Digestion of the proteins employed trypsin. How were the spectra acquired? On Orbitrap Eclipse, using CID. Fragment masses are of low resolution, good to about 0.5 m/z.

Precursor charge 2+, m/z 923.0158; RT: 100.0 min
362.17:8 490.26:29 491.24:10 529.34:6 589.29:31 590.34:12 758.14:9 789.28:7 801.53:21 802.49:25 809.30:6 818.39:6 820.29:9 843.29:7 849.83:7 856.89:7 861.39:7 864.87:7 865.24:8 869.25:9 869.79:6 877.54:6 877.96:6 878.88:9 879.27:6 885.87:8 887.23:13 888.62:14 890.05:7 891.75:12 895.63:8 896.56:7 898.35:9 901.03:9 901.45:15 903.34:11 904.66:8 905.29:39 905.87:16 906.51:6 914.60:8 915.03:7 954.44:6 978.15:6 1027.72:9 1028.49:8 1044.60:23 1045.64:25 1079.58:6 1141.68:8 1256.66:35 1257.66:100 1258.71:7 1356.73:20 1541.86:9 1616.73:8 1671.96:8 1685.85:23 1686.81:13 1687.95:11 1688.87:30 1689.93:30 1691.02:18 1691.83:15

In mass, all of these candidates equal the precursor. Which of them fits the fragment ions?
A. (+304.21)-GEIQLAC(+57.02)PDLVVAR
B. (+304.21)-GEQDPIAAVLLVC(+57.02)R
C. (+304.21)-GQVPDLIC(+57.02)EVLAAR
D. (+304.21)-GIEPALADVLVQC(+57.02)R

Option C. Ion types: b and y; matched: 2 for A, 3 for B, 10 for C and 2 for D.

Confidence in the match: 0.99
Fragment ions: 1256.66 [y11], 589.29 [b3], 490.26 [b2], 1044.60 [y9], 801.53 [b5], 590.34 [b3 M+1], 491.24 [b2 M+1], 1027.72 [b7], 362.17 [b1], 1141.68 [y10-H2O], 529.34 [y5], 818.39 [y7]